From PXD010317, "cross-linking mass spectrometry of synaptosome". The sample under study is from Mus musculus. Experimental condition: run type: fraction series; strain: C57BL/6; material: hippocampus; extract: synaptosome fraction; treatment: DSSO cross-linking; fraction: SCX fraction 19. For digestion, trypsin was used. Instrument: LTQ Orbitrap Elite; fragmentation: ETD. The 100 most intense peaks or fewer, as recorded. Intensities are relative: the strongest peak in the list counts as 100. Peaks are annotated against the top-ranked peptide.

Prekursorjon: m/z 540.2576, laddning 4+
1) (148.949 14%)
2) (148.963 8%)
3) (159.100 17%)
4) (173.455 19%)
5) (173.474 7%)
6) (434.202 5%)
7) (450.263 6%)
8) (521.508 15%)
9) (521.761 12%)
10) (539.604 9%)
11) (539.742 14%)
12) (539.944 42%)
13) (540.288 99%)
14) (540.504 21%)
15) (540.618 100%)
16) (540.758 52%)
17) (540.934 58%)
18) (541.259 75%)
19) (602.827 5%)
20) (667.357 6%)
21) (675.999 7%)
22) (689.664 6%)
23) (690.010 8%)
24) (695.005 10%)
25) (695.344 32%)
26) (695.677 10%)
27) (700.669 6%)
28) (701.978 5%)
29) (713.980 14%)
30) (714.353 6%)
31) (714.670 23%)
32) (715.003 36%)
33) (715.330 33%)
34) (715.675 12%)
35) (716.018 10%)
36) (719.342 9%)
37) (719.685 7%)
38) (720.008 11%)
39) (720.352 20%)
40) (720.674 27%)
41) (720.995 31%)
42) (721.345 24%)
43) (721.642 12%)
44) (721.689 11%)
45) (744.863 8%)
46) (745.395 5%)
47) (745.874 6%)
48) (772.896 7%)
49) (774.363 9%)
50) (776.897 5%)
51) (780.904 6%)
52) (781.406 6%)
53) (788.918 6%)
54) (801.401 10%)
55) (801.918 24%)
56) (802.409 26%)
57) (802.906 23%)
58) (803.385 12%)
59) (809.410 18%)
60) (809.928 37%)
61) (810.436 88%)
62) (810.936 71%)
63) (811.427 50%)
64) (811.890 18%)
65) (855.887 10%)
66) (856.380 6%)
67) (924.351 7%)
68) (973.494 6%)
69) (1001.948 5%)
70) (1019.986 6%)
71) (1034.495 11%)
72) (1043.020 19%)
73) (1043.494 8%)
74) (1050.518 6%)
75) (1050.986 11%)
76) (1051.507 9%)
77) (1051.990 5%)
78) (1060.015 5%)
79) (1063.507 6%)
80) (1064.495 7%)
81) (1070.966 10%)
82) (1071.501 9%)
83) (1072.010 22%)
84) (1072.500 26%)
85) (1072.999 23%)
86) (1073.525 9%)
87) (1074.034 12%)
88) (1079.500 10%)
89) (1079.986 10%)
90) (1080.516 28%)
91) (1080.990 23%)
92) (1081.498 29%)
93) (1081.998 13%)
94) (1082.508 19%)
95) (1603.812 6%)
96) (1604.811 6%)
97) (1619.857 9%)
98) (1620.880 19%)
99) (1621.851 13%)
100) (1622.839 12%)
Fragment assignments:
450.263: z_3
434.202: c_4
924.351: c_10
720.008: p^3+
Candidate: QNSSSSDSGGSIVRDSQRYK (90%)
Modifications: none | Mass error: -1.6 ppm | Source protein: Epidermal growth factor receptor kinase substrate 8 (Eps8, Q08509) | Taxon: Mus musculus | Measured neutral mass: 2157.001 Da | Residues the ladder does not order: Q1-S4, S5-G10, S11-Q17, R18-K20